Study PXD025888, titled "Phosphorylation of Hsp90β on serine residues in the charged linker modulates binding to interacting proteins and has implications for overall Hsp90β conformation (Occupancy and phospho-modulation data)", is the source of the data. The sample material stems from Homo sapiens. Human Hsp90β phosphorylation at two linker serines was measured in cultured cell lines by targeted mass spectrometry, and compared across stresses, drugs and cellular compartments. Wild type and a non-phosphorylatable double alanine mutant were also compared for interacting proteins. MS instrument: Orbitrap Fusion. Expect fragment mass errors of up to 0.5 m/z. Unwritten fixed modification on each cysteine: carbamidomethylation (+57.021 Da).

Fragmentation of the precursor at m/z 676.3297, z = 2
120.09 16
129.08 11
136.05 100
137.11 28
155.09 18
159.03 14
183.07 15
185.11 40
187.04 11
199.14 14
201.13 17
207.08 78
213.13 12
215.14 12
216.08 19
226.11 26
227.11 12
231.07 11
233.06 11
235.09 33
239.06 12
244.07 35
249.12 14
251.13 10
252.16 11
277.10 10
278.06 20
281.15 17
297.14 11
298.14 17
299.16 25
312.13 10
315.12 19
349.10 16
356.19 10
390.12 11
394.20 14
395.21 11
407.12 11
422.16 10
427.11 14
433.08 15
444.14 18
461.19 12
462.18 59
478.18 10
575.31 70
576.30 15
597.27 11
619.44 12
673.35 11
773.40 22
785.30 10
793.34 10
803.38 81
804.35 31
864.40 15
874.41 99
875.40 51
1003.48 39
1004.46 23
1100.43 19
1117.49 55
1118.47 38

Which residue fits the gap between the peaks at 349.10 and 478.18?
Gap: 129.08 | Match: glutamate (E) | Residue mass: 129.04

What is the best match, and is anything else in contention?
AYNEAEVLYNR(+10.01)
Estimated confidence: 99%

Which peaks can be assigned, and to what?
136.05 Y immonium; 185.11 y1; 207.08 a2; 235.09 b2; 281.15 y2-H2O; 299.16 y2; 349.10 b3; 444.14 y3-H2O; 461.19 b4-NH3; 462.18 y3; 478.18 b4; 575.31 y4; 576.30 y4 13C; 803.38 y6; 804.35 y6 13C; 874.41 y7; 875.40 y7 13C; 1003.48 y8; 1004.46 y8 13C; 1117.49 y9; 1118.47 y9 13C

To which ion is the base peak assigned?
The signal at m/z 136.05 is annotated Y immonium: the immonium ion of tyrosine.